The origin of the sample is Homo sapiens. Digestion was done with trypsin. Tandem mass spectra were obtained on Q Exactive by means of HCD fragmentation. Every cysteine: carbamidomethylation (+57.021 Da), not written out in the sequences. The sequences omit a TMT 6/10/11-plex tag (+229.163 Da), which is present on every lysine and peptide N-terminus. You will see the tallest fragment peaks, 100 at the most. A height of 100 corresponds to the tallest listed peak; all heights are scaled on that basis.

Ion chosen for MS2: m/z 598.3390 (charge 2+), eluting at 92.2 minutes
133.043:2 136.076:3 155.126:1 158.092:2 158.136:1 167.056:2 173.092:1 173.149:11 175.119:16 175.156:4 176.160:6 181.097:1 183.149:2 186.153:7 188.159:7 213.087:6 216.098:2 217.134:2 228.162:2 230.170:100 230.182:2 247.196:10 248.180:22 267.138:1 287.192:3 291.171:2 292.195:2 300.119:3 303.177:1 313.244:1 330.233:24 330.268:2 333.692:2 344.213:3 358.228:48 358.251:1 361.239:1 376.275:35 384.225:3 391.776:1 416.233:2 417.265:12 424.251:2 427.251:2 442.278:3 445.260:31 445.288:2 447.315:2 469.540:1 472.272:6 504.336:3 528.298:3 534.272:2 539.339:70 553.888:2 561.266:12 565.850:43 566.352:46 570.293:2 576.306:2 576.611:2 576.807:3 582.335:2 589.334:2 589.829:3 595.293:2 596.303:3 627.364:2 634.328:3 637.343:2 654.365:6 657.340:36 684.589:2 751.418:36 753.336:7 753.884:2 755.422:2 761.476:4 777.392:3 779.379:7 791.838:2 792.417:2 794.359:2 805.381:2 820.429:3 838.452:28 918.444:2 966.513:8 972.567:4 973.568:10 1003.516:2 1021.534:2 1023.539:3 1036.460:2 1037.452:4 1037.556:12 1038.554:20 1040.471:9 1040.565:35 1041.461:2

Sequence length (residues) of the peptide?
Residues: 7.

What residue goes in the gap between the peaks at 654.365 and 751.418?
The match is proline (P): gap 97.053, residue mass 97.053.

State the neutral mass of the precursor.
Evaluating 2 × (m/z − 1.00728) gives 1194.663 Da.

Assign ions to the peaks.
- 376.28: y1
- 539.34: y2
- 654.37: y3
- 751.42: y4
- 838.45: y5
- 287.19: b1
- 358.23: b2
- 445.26: b3
- 657.34: b5
- 637.34: y3-NH3
- 427.25: b3-H2O
- 330.23: a2
- 417.27: a3
- 589.33: p-H2O 2+
- 589.83: p-NH3 2+
- 300.12: int(SPD)
- 136.08: imm. Y
- 230.17: tag ion

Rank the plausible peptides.
GASPDYK
Match confidence: near certain, 99%

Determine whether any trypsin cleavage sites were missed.
No, none.

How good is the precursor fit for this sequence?
Theoretical m/z 598.3398; mass error -1.3 ppm.

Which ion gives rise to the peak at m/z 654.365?
Ion: y3. m/z: 654.365. Corresponds to the last 3 residues (DYK), charge 1+.

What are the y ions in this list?
y1, y2, y3, y4 and y5.